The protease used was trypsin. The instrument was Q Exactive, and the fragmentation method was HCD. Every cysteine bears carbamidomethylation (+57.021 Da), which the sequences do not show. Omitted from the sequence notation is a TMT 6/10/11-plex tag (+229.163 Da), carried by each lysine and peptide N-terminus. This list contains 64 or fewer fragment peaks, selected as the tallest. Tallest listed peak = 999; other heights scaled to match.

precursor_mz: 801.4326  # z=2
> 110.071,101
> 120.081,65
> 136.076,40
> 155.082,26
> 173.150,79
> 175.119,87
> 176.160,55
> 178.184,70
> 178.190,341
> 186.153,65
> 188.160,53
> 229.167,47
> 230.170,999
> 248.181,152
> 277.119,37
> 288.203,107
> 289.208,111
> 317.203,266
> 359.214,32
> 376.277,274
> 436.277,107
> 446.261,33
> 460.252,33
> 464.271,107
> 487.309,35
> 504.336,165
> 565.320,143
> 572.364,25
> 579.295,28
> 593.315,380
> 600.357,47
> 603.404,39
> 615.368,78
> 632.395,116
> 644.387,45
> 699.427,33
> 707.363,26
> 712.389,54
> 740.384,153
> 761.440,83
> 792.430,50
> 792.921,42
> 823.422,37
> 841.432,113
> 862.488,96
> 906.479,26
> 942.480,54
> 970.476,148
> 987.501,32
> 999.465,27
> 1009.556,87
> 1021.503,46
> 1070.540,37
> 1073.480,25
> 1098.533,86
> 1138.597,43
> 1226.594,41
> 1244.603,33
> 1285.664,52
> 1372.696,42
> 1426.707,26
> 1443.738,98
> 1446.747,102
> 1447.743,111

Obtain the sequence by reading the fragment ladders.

The precursor m/z of 801.4326 at charge 2+ translates to a neutral mass of 1600.851 Da.

y ions read from the C-terminal end; the starting point is water plus a proton (19.018):
y1 376.277: +357.259 = K(+229.16)
y2 504.336: +128.059 = Q
y3 632.395: +128.059 = Q
y4 761.440: +129.045 = E
y5 862.488: +101.048 = T
y6 1009.556: +147.068 = F
y7 1138.597: +129.041 = E
y8 1285.664: +147.067 = F
What is left from the last y ion to MH+: 316.19 = S with the terminal +229.16

b series read N-terminus first; origin at a proton (1.007):
b1 317.203: +316.196 = S with the terminal +229.16
b2 464.271: +147.068 = F
b3 593.315: +129.044 = E
b4 740.384: +147.069 = F
b5 841.432: +101.048 = T
b6 970.476: +129.044 = E
b7 1098.533: +128.057 = Q
b8 1226.594: +128.061 = Q
The gap from the last b ion to the whole peptide (MH+, less water) is 357.25, which corresponds to K(+229.16)

The peptide comes out as SFEFTEQQK, calculated mass 1600.850 Da.

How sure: secure
Peak assignments:
- y1, 376.277
- y2, 504.336
- y3, 632.395
- y4, 761.440
- y5, 862.488
- y6, 1009.556
- y7, 1138.597
- y8, 1285.664
- b1, 317.203
- b2, 464.271
- b3, 593.315
- b4, 740.384
- b5, 841.432
- b6, 970.476
- b7, 1098.533
- b8, 1226.594
- y2-NH3, 487.309
- y3-NH3, 615.368
- b2-H2O, 446.261
- b5-H2O, 823.422
- a1, 289.208
- a2, 436.277
- a3, 565.320
- a4, 712.389
- a6, 942.480
- a7, 1070.540
- precursor-H2O++, 792.430
- precursor-NH3++, 792.921
- internal-FE, 277.119
- imm. F, 120.081
- cleaved tag, 230.170